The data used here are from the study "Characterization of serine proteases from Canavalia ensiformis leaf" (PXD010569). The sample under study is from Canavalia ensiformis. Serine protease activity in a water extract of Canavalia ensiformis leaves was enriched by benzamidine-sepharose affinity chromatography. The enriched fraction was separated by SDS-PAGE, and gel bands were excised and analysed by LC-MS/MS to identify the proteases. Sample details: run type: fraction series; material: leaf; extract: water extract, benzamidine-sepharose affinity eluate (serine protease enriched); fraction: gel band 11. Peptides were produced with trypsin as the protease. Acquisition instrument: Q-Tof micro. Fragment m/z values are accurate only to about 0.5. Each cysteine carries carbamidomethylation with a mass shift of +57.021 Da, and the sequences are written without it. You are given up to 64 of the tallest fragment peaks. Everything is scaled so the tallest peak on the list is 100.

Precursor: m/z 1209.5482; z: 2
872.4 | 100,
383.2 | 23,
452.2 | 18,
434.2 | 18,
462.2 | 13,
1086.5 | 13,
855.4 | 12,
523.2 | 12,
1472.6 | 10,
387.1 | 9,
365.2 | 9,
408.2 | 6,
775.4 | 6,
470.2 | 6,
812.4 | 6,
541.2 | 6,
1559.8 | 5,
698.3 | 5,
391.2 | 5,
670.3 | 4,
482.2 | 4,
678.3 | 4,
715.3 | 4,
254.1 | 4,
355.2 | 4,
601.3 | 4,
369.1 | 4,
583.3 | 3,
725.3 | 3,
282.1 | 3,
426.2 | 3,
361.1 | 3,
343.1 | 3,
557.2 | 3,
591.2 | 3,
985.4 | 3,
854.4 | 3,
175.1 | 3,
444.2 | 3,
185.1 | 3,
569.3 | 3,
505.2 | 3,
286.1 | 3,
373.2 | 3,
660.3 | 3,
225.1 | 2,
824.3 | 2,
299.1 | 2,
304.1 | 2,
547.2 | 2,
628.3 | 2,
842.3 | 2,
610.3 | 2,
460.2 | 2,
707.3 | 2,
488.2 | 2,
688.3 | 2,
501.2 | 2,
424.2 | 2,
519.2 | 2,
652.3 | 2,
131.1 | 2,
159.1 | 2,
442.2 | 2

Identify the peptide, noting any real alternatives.
QLGTSASDVSPSSDTLPPSEASER (0.99)

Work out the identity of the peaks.
y1+ 175.1
b2-NH3+ 225.1
b3-NH3+ 282.1
y2-H2O+ 286.1
b3+ 299.1
y2+ 304.1
y3-H2O+ 373.2
b4-NH3+ 383.2
y3+ 391.2
y4-H2O+ 444.2
y4+ 462.2
b5-NH3+ 470.2
b6-NH3+ 541.2
y5+ 591.2
b7-NH3+ 628.3
y6-H2O+ 660.3
y6+ 678.3
y7+ 775.4
b9-NH3+ 842.3
y8-H2O+ 854.4
y8-NH3+ 855.4
y8+ 872.4
y9+ 985.4
y10+ 1086.5
y14+ 1472.6
y15+ 1559.8